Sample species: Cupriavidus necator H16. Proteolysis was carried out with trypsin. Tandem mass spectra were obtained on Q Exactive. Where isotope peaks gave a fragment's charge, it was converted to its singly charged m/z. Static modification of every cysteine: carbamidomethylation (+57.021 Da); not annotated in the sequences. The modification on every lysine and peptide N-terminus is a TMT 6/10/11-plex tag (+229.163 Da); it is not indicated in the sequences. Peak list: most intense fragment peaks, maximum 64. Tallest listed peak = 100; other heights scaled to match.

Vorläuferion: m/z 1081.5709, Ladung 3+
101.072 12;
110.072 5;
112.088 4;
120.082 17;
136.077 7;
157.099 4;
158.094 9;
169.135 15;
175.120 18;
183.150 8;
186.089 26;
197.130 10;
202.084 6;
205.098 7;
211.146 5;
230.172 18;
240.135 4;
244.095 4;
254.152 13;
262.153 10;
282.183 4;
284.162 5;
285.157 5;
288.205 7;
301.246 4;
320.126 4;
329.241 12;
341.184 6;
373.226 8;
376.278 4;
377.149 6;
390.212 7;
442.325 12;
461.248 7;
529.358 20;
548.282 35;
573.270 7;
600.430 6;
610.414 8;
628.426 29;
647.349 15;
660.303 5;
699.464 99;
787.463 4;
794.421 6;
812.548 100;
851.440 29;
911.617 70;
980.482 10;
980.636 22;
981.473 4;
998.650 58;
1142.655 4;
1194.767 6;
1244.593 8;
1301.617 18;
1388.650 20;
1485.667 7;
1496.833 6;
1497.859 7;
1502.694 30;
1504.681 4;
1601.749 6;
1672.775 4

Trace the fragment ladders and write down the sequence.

Precursor neutral mass is 3241.691 Da (m/z 1081.5709, charge state 3+).

Starting from water plus a proton (19.018), the y series reads from the C-terminus:
y1 175.120: +156.102 = R
y2 262.153: +87.033 = S
y3 390.212: +128.059 = Q
y4 461.248: +71.036 = A
y5 548.282: +87.034 = S
y6 647.349: +99.067 = V
y7 794.421: +147.072 = F
y8 851.440: +57.019 = G
y9 980.482: +129.042 = E
y11 1244.593: +264.111 = a mass that would fit T + Y
y12 1301.617: +57.024 = G
y13 1388.650: +87.033 = S
y14 1502.694: +114.044 = N
y15 1601.749: +99.055 = V
Last y -> MH+ (whole peptide): 1640.95 = an unassigned stretch

b ions read from the N-terminal end; the starting point is a proton (1.007):
b1 329.241: +328.234 = V with the terminal +229.16
b2 442.325: +113.084 = L/I
b3 529.358: +87.033 = S
b4 628.426: +99.068 = V
b5 699.464: +71.038 = A
b6 812.548: +113.084 = L/I
b7 911.617: +99.069 = V
b8 998.650: +87.033 = S
b10 1194.767: +196.117 = a mass that would fit P + V

b 1194.767 plus y 1601.749 differs from the neutral mass plus two protons by 447.19 = an unassigned stretch

The steps fix VLSVALVS[gap 196.117][gap 447.19]VNSG[gap 264.111]EGFVSAQSR, where a mass stands for residues that they leave open. Any L could be I.

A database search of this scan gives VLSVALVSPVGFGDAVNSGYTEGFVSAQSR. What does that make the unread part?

196.117 = PV (calculated 196.121)
447.19 = GFGDA (calculated 447.175)
264.111 = YT (calculated 264.111)
Peptide mass: 3241.682 Da (calculated).

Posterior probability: 0.99
Peak assignments: 101.072 -> Imm-Q, 112.088 -> Imm-R-17, 120.082 -> Imm-F, 136.077 -> Imm-Y, 157.099 -> VG internal, 158.094 -> y_1-17, 169.135 -> PV-28 internal, 175.120 -> y_1, 197.130 -> PV internal, 202.084 -> NS internal, 205.098 -> GF internal, 230.172 -> intact tag, 244.095 -> GDA internal, 254.152 -> PVG internal, 262.153 -> y_2, 284.162 -> VSP internal, 285.157 -> AVN internal, 301.246 -> a_1, 320.126 -> FGD internal, 329.241 -> b_1, 341.184 -> SPVG internal, 377.149 -> GFGD internal, 390.212 -> y_3, 442.325 -> b_2, 461.248 -> y_4, 529.358 -> b_3, 548.282 -> y_5, 573.270 -> PVGFGD internal, 600.430 -> a_4, 610.414 -> b_4-18, 628.426 -> b_4, 647.349 -> y_6, 699.464 -> b_5, 794.421 -> y_7, 812.548 -> b_6, 851.440 -> y_8, 911.617 -> b_7, 980.482 -> y_9, 980.636 -> b_8-18, 998.650 -> b_8, 1194.767 -> b_10, 1244.593 -> y_11, 1301.617 -> y_12, 1388.650 -> y_13, 1485.667 -> y_14-17, 1502.694 -> y_14, 1601.749 -> y_15